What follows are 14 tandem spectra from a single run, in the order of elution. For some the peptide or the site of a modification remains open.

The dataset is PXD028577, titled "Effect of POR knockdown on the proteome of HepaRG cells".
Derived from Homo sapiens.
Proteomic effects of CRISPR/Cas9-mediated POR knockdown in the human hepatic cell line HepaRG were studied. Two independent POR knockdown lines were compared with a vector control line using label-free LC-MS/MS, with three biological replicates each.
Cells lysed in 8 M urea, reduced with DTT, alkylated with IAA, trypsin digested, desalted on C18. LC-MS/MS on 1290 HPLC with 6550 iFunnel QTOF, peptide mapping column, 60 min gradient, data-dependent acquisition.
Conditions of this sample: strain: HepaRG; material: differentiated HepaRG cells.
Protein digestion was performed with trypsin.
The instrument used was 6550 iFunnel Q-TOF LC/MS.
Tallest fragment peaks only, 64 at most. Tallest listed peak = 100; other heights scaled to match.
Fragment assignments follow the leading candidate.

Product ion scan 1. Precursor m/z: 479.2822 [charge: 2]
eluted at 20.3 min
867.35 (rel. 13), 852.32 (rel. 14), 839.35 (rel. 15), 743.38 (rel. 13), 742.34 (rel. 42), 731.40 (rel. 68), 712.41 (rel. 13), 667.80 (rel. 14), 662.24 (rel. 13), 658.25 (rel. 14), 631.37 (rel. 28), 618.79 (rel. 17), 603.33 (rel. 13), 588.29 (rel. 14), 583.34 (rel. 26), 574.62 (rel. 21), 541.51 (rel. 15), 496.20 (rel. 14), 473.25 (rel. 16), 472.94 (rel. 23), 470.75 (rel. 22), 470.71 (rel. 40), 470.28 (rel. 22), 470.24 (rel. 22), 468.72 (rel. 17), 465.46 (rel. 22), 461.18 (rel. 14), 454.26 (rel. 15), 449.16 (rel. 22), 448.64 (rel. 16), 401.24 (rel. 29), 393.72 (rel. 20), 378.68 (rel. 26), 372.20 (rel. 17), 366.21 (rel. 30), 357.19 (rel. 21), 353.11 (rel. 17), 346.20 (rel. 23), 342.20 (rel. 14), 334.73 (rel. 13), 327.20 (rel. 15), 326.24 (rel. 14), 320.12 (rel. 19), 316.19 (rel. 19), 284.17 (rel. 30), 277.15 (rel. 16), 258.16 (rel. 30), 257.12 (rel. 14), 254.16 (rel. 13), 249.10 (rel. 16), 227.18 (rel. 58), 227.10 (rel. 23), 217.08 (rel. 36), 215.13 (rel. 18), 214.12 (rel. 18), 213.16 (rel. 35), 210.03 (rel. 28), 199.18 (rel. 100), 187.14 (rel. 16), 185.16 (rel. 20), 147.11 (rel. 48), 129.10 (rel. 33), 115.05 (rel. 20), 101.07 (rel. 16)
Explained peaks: none
Best candidate: unidentified

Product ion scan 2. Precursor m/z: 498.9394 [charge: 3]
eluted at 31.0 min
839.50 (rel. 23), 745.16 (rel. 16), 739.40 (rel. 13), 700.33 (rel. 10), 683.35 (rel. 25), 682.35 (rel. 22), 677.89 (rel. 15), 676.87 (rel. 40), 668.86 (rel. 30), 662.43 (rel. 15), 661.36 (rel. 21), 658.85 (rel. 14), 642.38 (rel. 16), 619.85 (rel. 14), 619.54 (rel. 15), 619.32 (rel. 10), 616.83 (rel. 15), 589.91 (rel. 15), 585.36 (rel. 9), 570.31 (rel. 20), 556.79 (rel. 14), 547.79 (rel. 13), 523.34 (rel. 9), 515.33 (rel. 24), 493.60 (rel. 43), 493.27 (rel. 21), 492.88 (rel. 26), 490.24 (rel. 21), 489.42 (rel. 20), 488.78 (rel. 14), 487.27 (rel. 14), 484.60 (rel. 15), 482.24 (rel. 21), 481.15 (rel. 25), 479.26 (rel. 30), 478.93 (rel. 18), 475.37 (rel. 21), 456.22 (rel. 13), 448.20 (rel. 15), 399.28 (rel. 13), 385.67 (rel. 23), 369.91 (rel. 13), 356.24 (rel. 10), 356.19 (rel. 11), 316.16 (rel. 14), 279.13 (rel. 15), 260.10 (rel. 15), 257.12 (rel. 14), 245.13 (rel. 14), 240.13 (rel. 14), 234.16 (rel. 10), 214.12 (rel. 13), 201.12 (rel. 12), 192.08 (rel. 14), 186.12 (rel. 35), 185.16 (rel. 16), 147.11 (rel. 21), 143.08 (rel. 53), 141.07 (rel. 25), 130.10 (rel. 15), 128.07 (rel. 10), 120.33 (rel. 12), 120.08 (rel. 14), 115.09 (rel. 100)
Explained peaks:
147.11 y1
839.50 y7
488.78 y8 2+
570.31 y9 2+
619.85 y10 2+
676.87 y11 2+
143.08 b1
257.12 b2
356.19 b3
115.09 a1
493.27 precursor-NH3 3+
479.26 internal-HLVE
487.27 internal-HHLV
Best candidate: (carb)-VNVYHHLVETLK
Est. probability: 0.85
Next best: anything else (0.15)
Chemical formula: C68H107N19O19
Calculated monoisotopic mass: 1493.7991 Da
Matched intensity: 30%
Residues whose order the peaks leave open: H6-L11

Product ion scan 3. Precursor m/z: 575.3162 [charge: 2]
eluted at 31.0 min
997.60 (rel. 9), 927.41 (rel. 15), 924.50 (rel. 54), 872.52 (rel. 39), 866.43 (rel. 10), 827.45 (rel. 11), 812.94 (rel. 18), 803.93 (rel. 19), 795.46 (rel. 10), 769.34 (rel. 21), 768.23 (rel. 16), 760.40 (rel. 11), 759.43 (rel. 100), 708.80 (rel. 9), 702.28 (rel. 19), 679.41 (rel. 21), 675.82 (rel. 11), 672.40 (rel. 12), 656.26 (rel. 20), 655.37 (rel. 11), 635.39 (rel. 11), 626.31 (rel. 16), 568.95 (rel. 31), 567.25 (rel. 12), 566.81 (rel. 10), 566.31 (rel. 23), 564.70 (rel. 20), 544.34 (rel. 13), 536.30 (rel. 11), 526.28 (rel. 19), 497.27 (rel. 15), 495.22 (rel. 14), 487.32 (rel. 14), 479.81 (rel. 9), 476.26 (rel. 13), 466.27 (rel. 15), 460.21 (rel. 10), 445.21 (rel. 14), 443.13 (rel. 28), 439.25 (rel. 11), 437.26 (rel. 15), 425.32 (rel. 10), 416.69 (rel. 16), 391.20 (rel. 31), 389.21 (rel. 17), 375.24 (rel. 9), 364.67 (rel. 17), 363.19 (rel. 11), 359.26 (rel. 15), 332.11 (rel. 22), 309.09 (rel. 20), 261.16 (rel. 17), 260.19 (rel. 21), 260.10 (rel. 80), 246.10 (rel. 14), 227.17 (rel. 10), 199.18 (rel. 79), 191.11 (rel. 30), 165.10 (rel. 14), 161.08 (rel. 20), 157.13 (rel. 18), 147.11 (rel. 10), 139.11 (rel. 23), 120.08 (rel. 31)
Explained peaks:
147.11 y1
260.19 y2
359.26 y3
487.32 y4
544.34 y5
672.40 y6
759.43 y7
872.52 y8
391.20 b3
655.37 y6-NH3
260.10 b2-H2O
460.21 b4-H2O
363.19 a3
566.31 precursor-H2O 2+
566.81 precursor-NH3 2+
120.08 immonium F
Best candidate: (carb)-SFLSQGQVLK
Est. probability: 0.90
Chemical formula: C51H84N14O16
Calculated monoisotopic mass: 1148.6190 Da
Matched intensity: 33%
Residues whose order the peaks leave open: S1-F2

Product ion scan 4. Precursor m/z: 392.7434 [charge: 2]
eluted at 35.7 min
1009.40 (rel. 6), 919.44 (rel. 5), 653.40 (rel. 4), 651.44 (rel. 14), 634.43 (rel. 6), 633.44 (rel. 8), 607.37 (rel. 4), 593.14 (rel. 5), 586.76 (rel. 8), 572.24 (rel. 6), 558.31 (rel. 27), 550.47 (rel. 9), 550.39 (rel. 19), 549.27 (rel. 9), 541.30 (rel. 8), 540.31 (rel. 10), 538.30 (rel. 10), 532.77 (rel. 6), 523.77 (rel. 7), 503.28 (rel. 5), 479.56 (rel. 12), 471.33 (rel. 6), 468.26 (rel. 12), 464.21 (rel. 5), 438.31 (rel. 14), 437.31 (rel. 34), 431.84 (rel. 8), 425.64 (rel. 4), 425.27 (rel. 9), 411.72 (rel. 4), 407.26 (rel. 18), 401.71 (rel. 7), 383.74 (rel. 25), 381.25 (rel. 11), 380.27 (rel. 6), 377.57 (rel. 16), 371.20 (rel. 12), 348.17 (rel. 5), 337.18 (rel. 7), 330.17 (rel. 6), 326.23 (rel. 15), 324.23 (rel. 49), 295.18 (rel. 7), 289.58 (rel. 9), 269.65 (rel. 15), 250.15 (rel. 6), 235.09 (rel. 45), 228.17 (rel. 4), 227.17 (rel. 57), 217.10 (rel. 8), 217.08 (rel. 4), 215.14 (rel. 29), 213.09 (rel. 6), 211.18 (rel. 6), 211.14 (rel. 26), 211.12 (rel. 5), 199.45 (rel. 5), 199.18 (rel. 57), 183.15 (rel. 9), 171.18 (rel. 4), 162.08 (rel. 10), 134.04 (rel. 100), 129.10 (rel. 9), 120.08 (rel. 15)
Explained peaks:
134.04 y1
235.09 y2
558.31 y5
227.17 b2
324.23 b3
437.31 b4
550.39 b5
651.44 b6
217.08 y2-H2O
330.17 y3-H2O
199.18 a2
383.74 precursor-H2O 2+
183.15 internal-IP-CO
211.14 internal-IP
215.14 internal-LT
Best candidate: IIPLLTD
Est. probability: 0.95
Chemical formula: C37H65N7O11
Calculated monoisotopic mass: 783.4742 Da
Matched intensity: 56%
Residues whose order the peaks leave open: none

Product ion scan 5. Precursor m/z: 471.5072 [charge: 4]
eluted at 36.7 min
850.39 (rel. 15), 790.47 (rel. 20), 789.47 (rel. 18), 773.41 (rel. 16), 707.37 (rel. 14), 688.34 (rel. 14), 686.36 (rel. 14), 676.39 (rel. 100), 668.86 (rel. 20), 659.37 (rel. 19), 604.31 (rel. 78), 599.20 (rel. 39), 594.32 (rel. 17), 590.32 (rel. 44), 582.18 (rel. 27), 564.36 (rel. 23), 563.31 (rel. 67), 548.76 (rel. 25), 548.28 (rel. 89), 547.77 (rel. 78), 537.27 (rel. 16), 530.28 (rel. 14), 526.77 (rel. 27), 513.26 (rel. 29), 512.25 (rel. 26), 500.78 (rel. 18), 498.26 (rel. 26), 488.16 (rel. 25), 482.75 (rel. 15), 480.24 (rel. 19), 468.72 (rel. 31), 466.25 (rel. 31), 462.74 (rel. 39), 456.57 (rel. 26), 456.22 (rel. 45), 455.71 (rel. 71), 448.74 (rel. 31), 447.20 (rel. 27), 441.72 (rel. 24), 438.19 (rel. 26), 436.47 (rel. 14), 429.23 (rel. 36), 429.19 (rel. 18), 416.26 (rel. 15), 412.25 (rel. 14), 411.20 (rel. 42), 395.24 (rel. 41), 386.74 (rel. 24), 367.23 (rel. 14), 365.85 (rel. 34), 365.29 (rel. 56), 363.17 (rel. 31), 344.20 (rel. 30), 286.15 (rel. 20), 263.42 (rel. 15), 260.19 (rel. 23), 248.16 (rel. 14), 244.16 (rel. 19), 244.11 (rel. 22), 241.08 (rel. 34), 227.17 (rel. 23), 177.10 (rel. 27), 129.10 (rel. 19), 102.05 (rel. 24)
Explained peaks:
248.16 y2
563.31 y5
676.39 y6
789.47 y7
395.24 y7 2+
455.71 b9 2+
512.25 b10 2+
547.77 b11 2+
604.31 b12 2+
129.10 y1-H2O
659.37 y6-NH3
447.20 b9-NH3 2+
412.25 internal-NIAL
429.23 internal-LLSD
548.28 b11 2+ isotope
Best candidate: KN(deam)GGLGHMNIALLSDLTK
Est. probability: 0.65
Next best: KNGGLGHMN(deam)IALLSDLTK (0.25); anything else (0.10)
The doubt is over which residue is modified.

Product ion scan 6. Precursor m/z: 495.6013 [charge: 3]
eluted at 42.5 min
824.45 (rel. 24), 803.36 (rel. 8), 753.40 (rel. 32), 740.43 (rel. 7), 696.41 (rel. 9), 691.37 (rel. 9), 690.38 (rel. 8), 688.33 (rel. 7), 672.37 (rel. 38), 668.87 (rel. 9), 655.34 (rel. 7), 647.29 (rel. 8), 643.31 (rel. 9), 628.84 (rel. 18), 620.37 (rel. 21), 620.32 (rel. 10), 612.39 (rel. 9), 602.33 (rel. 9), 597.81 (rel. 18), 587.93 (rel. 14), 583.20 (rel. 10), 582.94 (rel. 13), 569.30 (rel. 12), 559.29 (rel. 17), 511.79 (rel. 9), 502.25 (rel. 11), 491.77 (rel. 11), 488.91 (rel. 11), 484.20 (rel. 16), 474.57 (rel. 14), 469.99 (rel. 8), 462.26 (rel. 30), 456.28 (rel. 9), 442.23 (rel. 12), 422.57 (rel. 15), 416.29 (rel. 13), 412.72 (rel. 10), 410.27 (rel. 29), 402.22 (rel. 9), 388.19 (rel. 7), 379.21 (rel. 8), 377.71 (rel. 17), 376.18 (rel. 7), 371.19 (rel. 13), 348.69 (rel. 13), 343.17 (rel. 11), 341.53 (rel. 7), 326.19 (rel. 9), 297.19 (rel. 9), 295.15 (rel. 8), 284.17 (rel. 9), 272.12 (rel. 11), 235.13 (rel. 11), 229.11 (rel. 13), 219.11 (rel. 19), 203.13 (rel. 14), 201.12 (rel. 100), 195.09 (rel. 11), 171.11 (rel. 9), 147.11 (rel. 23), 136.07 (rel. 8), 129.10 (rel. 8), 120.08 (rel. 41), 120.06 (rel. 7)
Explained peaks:
147.11 y1
416.29 y4
620.37 y6
824.45 y8
628.84 y11 2+
229.11 b2
376.18 b3
620.32 b11 2+
129.10 y1-H2O
643.31 b5-H2O
201.12 a2
120.08 immonium F
Best candidate: DIFNK(carb)GFGFGLVK
Est. probability: 0.80
Next best: anything else (0.20)

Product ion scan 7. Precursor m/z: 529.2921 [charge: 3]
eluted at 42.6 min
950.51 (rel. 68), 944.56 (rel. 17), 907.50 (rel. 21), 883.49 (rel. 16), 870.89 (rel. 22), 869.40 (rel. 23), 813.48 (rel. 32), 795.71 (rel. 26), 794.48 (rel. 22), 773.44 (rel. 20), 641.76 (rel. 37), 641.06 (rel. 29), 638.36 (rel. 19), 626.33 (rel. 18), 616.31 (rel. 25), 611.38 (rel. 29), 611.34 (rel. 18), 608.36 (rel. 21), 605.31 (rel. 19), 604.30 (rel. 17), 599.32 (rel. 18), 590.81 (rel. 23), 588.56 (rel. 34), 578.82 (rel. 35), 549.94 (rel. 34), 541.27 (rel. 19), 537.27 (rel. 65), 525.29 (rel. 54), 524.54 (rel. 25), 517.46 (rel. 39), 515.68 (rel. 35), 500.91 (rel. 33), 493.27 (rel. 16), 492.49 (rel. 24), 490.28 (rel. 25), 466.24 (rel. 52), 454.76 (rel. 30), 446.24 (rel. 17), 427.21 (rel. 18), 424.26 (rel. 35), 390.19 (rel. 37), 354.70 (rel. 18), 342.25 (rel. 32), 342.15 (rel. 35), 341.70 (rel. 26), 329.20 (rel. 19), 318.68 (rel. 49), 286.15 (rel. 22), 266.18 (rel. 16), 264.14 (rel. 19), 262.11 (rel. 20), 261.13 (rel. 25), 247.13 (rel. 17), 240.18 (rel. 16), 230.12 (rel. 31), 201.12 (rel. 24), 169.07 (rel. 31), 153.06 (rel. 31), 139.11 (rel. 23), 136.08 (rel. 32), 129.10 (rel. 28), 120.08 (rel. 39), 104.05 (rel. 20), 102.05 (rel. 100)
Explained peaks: none
Best candidate: none found

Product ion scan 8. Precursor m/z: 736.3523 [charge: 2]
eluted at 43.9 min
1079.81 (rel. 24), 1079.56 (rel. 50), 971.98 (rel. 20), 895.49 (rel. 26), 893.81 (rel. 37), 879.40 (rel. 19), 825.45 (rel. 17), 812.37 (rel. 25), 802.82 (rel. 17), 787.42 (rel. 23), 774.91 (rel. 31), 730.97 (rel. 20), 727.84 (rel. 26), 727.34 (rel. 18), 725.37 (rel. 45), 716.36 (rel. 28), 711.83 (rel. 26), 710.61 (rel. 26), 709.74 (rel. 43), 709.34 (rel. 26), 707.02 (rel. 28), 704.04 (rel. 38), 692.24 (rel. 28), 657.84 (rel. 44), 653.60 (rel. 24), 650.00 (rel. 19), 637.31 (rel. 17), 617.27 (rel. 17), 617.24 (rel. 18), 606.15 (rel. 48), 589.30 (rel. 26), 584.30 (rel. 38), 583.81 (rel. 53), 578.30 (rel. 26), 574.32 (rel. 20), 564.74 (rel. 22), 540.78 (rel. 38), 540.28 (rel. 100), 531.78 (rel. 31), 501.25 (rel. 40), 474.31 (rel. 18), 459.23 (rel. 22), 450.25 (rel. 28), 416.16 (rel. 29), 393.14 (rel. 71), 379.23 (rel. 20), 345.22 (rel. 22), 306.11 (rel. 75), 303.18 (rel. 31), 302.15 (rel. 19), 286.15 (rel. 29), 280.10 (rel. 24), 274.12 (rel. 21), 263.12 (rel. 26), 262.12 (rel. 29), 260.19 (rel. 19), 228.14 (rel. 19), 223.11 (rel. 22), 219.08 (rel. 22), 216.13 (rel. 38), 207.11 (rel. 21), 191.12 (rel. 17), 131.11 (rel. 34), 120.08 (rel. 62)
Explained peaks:
303.18 y2
450.25 y3
578.30 y5
725.37 y6
895.49 y8
1079.56 y10
540.28 y10 2+
583.81 y11 2+
306.11 b2
393.14 b3
286.15 y2-NH3
727.34 precursor-H2O 2+
727.84 precursor-NH3 2+
120.08 immonium F
Best candidate: (carb)-DFSPSGIFGAFQR
Est. probability: 0.80
Next best: anything else (0.20)

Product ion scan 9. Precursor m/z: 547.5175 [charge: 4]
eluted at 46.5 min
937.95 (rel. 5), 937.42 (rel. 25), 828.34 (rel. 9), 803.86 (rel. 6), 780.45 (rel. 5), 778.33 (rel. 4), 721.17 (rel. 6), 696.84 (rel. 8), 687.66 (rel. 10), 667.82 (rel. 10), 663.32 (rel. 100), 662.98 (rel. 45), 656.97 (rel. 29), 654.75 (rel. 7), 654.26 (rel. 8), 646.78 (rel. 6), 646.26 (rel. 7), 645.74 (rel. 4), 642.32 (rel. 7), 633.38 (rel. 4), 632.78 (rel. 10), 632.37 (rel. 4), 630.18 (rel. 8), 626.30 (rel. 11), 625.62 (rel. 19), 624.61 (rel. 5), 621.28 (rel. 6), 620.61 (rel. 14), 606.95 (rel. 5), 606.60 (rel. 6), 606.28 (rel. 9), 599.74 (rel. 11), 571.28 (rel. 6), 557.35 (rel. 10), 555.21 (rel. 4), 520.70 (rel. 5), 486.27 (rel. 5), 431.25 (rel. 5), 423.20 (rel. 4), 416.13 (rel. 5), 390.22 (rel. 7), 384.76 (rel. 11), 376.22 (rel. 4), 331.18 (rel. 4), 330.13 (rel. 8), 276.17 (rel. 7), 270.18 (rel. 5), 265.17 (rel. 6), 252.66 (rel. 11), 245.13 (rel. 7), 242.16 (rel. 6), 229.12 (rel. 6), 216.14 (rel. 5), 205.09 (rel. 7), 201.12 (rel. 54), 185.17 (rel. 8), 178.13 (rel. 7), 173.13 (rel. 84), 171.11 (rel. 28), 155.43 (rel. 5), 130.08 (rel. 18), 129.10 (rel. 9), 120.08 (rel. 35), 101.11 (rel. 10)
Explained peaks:
252.66 y4 2+
632.37 y6
390.22 y7 2+
696.84 y12 2+
606.28 y16 3+
937.42 y17 2+
662.98 y18 3+
201.12 b2
778.33 b14 2+
130.08 y1-NH3
646.26 b12-H2O 2+
173.13 a2
270.18 internal-VIG
423.20 internal-IGDH
101.11 immonium K
120.08 immonium F
663.32 y18 3+ isotope
Best candidate: TVIGDHGDELFSVFGAPFLK and a calcium ion in place of two protons (+37.947 Da), position not fixed by the fragments
Est. probability: 0.35
Next best: anything else (0.65)

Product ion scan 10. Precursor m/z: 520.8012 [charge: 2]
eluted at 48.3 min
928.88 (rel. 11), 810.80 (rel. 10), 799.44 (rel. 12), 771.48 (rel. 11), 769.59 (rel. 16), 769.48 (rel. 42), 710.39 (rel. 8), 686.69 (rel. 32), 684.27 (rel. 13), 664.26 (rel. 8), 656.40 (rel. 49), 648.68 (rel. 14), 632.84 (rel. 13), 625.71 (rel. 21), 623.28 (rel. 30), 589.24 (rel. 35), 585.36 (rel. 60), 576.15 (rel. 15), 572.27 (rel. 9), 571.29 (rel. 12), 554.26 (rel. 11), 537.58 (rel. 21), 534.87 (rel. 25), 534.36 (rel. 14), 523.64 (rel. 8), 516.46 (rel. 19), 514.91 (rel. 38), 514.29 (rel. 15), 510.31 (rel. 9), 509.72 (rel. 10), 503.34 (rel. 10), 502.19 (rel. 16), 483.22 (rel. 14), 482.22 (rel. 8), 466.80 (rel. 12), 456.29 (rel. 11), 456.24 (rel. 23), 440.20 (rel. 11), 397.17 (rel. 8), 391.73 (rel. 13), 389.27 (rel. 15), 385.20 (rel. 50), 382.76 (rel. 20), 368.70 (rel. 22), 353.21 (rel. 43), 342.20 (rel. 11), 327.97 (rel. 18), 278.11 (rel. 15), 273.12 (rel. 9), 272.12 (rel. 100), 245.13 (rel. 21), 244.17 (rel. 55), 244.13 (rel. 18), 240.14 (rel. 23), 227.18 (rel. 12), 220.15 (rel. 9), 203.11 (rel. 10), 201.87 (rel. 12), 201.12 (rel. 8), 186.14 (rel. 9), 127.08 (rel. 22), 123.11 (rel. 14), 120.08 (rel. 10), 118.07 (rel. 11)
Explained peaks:
244.17 y2
585.36 y5
656.40 y6
769.48 y7
272.12 b2
385.20 b3
456.24 b4
244.13 a2
342.20 internal-DLI
Best candidate: (carb)-DILADLIPK
Est. probability: 0.85
Next best: anything else (0.15)
Chemical formula: C47H81N11O15
Calculated monoisotopic mass: 1039.5914 Da
Matched intensity: 32%
Residues whose order the peaks leave open: D1-I2, D5-I7, P8-K9

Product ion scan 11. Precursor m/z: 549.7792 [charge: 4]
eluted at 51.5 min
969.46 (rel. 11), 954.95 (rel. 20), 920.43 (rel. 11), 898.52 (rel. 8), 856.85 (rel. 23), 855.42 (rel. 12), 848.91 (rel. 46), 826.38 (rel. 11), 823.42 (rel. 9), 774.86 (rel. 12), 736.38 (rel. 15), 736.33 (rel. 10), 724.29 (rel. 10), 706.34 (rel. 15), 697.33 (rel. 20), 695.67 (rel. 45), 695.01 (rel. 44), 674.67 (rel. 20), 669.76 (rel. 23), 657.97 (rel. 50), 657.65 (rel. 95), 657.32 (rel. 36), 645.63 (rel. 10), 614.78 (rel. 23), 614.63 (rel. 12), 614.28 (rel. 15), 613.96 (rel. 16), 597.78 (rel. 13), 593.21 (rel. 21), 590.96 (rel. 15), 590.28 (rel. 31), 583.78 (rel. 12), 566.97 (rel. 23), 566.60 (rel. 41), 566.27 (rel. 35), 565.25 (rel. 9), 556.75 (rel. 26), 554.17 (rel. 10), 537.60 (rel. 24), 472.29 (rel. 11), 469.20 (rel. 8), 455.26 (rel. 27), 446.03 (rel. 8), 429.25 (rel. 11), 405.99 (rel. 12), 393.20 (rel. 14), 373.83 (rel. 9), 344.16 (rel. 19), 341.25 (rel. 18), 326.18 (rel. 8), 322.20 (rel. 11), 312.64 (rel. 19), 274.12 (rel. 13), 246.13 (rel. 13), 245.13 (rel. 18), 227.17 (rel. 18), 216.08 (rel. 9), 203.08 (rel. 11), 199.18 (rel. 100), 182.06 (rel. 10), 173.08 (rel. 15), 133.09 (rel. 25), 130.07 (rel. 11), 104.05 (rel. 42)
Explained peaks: none
Best candidate: no reliable match

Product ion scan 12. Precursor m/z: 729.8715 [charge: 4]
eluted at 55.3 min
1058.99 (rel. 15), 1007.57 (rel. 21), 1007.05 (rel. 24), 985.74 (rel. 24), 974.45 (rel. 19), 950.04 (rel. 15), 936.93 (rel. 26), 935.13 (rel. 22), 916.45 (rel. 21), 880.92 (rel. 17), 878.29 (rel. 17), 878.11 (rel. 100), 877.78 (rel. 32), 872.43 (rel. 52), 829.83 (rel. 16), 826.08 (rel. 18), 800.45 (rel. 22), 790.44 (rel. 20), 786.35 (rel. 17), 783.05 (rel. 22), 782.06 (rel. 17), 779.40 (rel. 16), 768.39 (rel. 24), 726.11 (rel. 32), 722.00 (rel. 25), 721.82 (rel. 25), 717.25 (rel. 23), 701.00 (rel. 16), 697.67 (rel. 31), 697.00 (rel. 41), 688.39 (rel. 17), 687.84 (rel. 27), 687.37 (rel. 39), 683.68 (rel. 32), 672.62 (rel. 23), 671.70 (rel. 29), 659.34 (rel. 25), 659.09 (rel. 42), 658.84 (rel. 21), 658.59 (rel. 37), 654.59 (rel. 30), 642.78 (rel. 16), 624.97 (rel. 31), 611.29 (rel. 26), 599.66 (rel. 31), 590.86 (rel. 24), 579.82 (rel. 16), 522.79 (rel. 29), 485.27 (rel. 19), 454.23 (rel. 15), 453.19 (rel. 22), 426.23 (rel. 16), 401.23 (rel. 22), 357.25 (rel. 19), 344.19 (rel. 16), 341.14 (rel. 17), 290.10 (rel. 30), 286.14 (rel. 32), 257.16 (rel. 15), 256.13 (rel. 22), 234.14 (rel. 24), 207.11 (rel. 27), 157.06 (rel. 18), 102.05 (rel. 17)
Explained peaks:
687.37 y6
344.19 y6 2+
800.45 y7
522.79 y9 2+
579.82 y10 2+
877.78 y23 3+
935.13 y25 3+
286.14 b3
454.23 b5
936.93 b17 2+
1058.99 b19 2+
426.23 a5
102.05 immonium E
Best candidate: LGDPAEYAHLVQAIIENPFLNGEVIR, carrying a potassium ion in place of a proton (+37.956 Da) at an undetermined site
Est. probability: 0.30
Next best: anything else (0.70)

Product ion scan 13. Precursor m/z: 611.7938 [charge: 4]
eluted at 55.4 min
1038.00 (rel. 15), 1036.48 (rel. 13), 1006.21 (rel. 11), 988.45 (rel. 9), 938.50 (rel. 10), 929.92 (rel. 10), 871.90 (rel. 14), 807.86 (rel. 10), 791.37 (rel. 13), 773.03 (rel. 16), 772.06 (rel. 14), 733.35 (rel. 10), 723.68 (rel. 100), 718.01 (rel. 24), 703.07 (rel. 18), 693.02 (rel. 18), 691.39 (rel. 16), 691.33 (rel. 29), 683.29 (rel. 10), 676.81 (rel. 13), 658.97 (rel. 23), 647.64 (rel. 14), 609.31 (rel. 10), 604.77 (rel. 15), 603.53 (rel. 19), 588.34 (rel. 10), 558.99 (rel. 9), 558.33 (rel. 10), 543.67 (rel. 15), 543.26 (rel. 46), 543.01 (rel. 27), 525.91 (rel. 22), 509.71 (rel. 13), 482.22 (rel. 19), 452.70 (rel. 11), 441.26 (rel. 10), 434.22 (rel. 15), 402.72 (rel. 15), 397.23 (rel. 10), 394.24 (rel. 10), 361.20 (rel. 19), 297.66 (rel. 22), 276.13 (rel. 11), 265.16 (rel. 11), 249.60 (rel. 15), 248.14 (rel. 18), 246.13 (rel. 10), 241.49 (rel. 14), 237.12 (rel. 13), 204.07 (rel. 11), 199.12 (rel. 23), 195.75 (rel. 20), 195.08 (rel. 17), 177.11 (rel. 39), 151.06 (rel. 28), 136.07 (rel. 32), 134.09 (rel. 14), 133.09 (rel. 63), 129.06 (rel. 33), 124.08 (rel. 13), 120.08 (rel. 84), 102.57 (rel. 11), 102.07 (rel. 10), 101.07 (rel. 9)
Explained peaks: none
Best candidate: none found

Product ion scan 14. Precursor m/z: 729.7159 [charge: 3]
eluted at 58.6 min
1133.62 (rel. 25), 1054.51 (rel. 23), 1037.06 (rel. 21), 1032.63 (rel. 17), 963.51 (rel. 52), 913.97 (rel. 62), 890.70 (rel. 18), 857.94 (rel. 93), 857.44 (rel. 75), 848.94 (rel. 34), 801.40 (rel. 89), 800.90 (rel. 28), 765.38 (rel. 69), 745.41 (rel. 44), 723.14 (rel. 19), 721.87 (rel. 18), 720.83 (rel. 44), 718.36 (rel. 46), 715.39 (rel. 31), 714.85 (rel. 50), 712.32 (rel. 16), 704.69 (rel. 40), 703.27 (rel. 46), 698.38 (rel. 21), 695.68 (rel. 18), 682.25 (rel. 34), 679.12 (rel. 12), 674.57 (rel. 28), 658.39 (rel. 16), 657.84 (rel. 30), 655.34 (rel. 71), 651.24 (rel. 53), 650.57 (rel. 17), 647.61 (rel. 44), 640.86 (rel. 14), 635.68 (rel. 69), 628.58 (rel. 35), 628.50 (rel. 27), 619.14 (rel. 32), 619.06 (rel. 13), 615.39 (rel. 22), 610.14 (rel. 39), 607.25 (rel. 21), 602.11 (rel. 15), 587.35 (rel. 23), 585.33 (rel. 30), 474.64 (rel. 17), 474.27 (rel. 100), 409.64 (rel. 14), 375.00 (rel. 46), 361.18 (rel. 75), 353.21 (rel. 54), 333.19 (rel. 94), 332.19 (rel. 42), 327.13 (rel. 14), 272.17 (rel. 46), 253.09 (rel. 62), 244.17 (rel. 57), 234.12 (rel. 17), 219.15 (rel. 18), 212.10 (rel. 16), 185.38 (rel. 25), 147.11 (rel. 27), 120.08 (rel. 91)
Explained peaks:
715.39 y6
1054.51 y9
657.84 y11 2+
721.87 y12 2+
765.38 y13 2+
800.90 y14 2+
857.44 y15 2+
963.51 y17 2+
1037.06 y18 2+
361.18 b3
474.27 b4
587.35 b5
658.39 b6
1133.62 b10
913.97 b16 2+
698.38 y6-NH3
848.94 y15-NH3 2+
234.12 a2
333.19 a3
120.08 immonium F
857.94 y15 2+ isotope
Best candidate: (carb)-AFVILASQFLSHDPEQLTK
Est. probability: 0.85
Next best: anything else (0.15)
Chemical formula: C100H155N25O30
Calculated monoisotopic mass: 2186.1372 Da
Matched intensity: 41%
Residues whose order the peaks leave open: F9-L10, S11-D13, P14-Q16, L17-K19